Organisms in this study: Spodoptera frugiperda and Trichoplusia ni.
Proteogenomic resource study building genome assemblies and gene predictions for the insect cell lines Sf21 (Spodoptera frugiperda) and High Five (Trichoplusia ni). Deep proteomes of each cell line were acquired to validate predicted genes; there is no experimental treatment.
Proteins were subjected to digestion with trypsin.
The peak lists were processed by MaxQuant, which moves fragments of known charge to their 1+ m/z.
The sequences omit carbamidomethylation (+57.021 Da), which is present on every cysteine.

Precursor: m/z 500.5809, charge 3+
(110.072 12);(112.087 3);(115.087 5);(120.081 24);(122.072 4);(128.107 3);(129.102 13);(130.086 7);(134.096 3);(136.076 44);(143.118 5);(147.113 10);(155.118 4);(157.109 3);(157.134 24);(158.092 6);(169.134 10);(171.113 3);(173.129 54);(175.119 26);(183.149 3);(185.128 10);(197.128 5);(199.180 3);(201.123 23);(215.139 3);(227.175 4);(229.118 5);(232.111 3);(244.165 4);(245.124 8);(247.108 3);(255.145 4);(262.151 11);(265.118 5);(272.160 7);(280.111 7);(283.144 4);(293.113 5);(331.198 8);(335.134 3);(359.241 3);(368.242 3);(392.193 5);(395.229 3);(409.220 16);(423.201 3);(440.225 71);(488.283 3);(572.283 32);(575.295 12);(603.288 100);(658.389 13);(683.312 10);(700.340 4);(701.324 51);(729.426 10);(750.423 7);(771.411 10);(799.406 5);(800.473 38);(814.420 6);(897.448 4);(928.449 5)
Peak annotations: [(175.119, "y1 +R"), (262.151, "y2 +S"), (409.220, "y3 +F"), (572.283, "y4 +Y"), (701.324, "y5 +E"), (897.448, "y7 +PV"), (440.225, "b4"), (603.288, "b5 +Y"), (700.340, "b6 +P"), (799.406, "b7 +V"), (928.449, "b8 +E"), (157.109, "y1-H2O"), (158.092, "y1-NH3"), (245.124, "y2-NH3"), (392.193, "y3-NH3"), (423.201, "b4-NH3"), (683.312, "b6-NH3"), (575.295, "a5"), (771.411, "a7"), (169.134, "internal-PV-CO"), (197.128, "internal-PV"), (201.123, "internal-VE-CO"), (229.118, "internal-VE"), (265.118, "internal-EY-CO"), (293.113, "internal-EY"), (112.087, "immonium R-NH3"), (120.081, "immonium F"), (136.076, "immonium Y")]
Likeliest peptide: RPADYPVEYFSR - near certain, 99%
Calculated monoisotopic mass: 1498.7205 Da
Share of listed intensity explained: 63%
Bonds covered: 8 of 11
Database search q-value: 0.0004
Measured neutral mass: 1498.721 Da
Residues whose order the peaks leave open: R1-D4